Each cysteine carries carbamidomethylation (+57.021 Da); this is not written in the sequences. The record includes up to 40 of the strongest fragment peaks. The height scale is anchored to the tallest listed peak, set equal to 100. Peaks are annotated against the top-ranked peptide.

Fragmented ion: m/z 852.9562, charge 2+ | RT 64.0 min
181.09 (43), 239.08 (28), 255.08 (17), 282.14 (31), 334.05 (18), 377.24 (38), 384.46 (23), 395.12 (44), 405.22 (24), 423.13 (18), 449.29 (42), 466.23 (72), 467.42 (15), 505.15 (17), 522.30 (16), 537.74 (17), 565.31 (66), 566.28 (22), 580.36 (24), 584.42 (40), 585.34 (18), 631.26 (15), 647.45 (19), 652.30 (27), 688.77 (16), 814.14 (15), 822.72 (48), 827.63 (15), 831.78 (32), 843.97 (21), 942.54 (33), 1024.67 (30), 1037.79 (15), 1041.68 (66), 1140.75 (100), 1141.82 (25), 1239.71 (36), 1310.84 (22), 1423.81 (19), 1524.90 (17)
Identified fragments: y(6) at 584.42, y(8) at 827.63, y(9) at 942.54, y(10) at 1041.68, y(11) at 1140.75, y(12) at 1239.71, y(13) at 1310.84, y(14) at 1423.81, y(15) at 1524.90, b(1) at 181.09, b(2) at 282.14, b(3) at 395.12, b(4) at 466.23, b(5) at 565.31, y(8)-H2O^2 at 405.22, b(3)-H2O at 377.24, parent-H2O^2 at 843.97, b(4) isotope at 467.42, b(5) isotope at 566.28, y(6) isotope at 585.34, y(11) isotope at 1141.82
Top candidate: [Carbamyl]-HTLAVVVDNEPGALAR
Estimated confidence: 0.90
Mods: carbamylation on the N-terminus
Calculated mass: 1703.8955 Da
Bonds covered: 9 of 15
Protein match: Acetolactate synthase small subunit (ilvN, A0A1S1P219)
Position in protein: 20-35
Protein's organism: Methylorubrum extorquens
Observed mass: 1703.898 Da
Stretches of unproven order: N9-E10, P11-R16

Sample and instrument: The sample was sourced from Methylorubrum extorquens PA1. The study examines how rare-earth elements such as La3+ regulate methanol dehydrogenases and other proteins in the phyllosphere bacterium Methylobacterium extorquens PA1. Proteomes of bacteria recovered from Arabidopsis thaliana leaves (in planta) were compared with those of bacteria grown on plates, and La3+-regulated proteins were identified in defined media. The sample: strain: PA1; material: bacterial cells. Peptides were generated by digestion with trypsin. The instrument was Orbitrap Fusion, and the fragmentation method was HCD. MS2 resolution: low (0.5 m/z tolerance).